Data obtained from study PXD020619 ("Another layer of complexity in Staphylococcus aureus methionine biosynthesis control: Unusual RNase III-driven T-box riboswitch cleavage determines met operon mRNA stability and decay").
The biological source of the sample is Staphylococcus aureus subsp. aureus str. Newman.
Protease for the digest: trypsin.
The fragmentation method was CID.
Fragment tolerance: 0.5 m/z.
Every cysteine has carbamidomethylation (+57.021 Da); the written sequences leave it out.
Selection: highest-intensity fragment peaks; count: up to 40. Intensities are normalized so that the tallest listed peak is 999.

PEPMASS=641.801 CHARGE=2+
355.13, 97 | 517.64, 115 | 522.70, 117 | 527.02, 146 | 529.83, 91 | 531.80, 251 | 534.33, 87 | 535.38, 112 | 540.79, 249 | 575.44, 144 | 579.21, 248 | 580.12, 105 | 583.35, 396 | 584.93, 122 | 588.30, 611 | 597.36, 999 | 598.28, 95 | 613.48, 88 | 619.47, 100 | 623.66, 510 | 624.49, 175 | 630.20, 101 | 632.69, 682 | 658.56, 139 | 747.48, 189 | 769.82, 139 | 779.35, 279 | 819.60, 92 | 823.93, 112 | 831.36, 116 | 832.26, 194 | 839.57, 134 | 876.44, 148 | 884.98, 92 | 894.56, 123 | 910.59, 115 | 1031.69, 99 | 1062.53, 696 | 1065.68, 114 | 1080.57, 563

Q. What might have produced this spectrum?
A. EDQYKETWLA (confidence 0.99)

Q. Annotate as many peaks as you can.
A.
* 619.47 = y(5)
* 747.48 = y(6)
* 910.59 = y(7)
* 894.56 = b(7)
* 1080.57 = b(8)
* 597.36 = b(9) 2+
* 355.13 = b(3)-H2O
* 876.44 = b(7)-H2O
* 1062.53 = b(8)-H2O
* 632.69 = parent-H2O 2+

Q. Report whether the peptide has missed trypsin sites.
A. Missed cleavages: 1; C-terminal to K5.

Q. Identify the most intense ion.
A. Identity of m/z 597.36: b(9) 2+ - the first 9 residues (EDQYKETWL), charge 2+.

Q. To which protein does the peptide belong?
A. Uncharacterized protein (NWMN_0775, A0A0H3KF92), residues 109 to 118.

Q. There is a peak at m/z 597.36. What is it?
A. The m/z 597.36 peak is b(9) 2+, meaning the first 9 residues (EDQYKETWL), charge 2+.